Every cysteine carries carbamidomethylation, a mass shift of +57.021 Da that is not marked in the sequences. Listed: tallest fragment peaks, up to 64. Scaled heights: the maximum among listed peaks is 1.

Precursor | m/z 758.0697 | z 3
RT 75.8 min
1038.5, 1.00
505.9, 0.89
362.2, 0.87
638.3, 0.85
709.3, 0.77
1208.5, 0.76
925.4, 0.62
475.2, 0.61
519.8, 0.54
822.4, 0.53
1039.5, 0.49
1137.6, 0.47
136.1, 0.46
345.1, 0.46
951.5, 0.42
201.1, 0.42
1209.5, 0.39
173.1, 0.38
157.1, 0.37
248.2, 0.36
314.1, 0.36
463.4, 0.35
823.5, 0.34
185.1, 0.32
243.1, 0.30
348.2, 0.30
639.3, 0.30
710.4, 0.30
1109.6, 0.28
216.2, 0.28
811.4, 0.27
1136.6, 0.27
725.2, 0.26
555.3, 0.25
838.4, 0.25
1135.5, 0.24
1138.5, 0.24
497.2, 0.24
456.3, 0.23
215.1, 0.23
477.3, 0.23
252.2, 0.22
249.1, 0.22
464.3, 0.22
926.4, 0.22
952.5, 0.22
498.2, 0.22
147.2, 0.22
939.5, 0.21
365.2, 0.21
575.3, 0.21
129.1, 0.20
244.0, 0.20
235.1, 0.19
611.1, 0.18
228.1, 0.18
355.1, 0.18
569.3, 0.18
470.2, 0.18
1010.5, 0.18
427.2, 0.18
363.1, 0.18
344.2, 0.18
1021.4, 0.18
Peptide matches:
1) VTNEMVHNLVAIELAYINTK: 99%
PTMs: none; Calculated monoisotopic mass: 2271.1933 Da; Precursor error: -2.7 ppm; Share of listed intensity explained: 65%; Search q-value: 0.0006; Source protein: Dynamin-1-like protein (DNM1L, O00429); Location: 478-497; Neutral mass: 2271.187 Da; Cleavage: one end was not made by the enzyme; Residues the ladder does not order: V1-T2, N3-M5, V6-H7
Peak labels:
147.2  y1
248.2  y2
362.2  y3
475.2  y4
638.3  y5
709.3  y6
355.1  y6 2+
822.4  y7
951.5  y8
1135.5  y10
201.1  b2
575.3  b5
811.4  b7
925.4  b8
463.4  b8 2+
1038.5  b9
519.8  b9 2+
1137.6  b10
569.3  b10 2+
1208.5  b11
129.1  y1-H2O
344.2  y3-H2O
427.2  b4-NH3
1021.4  b9-NH3
173.1  a2
1010.5  a9
136.1  Y immonium
363.1  y3 isotope
639.3  y5 isotope
710.4  y6 isotope
823.5  y7 isotope
926.4  b8 isotope
952.5  y8 isotope
1039.5  b9 isotope
1138.5  b10 isotope
1209.5  b11 isotope

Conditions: Sample origin: Homo sapiens. Sample details: run type: fraction series; strain: HCCLM3; material: cultured cells; health: hepatocellular carcinoma; medium: DMEM with 10% fetal bovine serum; extract: whole-cell lysate tryptic peptides, high-pH reversed-phase fractionated; fraction: 1. Proteins were subjected to digestion with trypsin. Acquisition: HCD on Q Exactive HF. Fragment tolerance: 0.5 m/z.